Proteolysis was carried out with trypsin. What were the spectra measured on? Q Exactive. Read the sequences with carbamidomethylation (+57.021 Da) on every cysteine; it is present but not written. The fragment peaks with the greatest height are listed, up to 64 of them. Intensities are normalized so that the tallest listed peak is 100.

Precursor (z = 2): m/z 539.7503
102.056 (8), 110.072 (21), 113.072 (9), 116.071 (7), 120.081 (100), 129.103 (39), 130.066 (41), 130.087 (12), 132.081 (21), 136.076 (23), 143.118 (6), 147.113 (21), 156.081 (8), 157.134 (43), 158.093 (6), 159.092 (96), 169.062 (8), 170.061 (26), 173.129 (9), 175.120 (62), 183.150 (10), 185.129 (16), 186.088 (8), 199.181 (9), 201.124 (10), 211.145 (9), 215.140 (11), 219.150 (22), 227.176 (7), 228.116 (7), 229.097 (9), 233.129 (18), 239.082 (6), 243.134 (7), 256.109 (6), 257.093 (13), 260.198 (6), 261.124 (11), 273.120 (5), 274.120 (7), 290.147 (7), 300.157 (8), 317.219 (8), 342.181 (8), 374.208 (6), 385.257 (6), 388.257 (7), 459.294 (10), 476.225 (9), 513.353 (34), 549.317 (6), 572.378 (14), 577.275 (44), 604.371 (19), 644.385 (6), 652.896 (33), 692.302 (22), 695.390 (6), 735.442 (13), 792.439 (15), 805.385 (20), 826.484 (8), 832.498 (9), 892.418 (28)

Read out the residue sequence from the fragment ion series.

The precursor ion at m/z 539.7503 carries charge 2+, so its neutral mass is 1077.486 Da.

y-ion ladder, read starting at the C-terminus, from H2O plus a proton (19.018):
y1 175.120: +156.102 = R
y2 290.147: +115.027 = D
y3 476.225: +186.078 = W
y4 577.275: +101.050 = T
y5 692.302: +115.027 = D
y6 805.385: +113.083 = L/I
y7 892.418: +87.033 = S
Delta mass, final y ion to intact peptide (MH+): 186.08 = W

Matched to WSLDTWDR, 1077.488 Da calc. Caveat: nothing in these steps tells L from I.

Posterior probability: 0.99
Fragment matches:
| m/z | ion |
|---|---|
| 159.092 | W immonium |
| 175.120 | y1+ |
| 577.275 | y4+ |
| 892.418 | y7+ |
| 692.302 | y5+ |
| 805.385 | y6+ |
| 476.225 | y3+ |
| 274.120 | b2+ |
| 290.147 | y2+ |
| 256.109 | b2-H2O+ |
| 158.093 | y1-NH3+ |
| 273.120 | y2-NH3+ |